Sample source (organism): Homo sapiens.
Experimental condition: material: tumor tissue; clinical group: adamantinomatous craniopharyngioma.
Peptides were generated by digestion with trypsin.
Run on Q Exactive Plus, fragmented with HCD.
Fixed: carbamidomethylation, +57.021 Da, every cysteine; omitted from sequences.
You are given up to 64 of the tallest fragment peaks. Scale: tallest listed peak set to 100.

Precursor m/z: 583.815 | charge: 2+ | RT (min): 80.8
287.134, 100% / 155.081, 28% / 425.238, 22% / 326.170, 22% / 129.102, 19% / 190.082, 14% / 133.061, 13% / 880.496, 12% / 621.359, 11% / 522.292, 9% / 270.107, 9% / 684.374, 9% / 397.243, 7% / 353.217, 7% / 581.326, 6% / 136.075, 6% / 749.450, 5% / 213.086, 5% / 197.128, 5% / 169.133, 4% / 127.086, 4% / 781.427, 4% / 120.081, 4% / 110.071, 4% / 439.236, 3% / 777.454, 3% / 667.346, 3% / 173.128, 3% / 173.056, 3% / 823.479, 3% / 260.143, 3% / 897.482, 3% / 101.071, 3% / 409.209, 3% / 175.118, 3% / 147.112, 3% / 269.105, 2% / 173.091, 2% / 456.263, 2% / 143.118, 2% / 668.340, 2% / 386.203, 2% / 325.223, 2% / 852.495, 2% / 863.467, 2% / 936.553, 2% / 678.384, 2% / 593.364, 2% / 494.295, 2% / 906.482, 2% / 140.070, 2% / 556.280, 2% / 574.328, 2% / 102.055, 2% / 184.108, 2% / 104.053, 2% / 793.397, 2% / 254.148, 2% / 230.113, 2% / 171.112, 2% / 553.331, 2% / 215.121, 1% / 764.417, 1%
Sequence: MKPVPDLVPGN, secure, 99%
Modifications: none
Chemical formula: C52H87N13O15S
Matched intensity: 70%
Backbone bonds with an ion: 7 of 10
Organism: Homo sapiens
Measured neutral mass: 1165.615 Da
Order not shown by the fragments: M1-K2, P3-V4, P5-D6
What each peak is:
Imm-M	104.053
int(PG-CO)	127.086
y1	133.061
int(PG)	155.081
int(PV-CO)	169.133
y2-NH3	173.056
y2	190.082
int(PV)	197.128
int(PD)	213.086
int(VPG)	254.148
b2	260.143
y3-NH3	270.107
y3	287.134
int(KPV)	325.223
int(PDL)	326.170
y4	386.203
int(PVPD)	409.209
int(VPDL)	425.238
b4-NH3	439.236
b4	456.263
int(PVPDL)	522.292
int(PVPDLV)	621.359
b6	668.340
b7	781.427
a8	852.495
b8-NH3	863.467
b8	880.496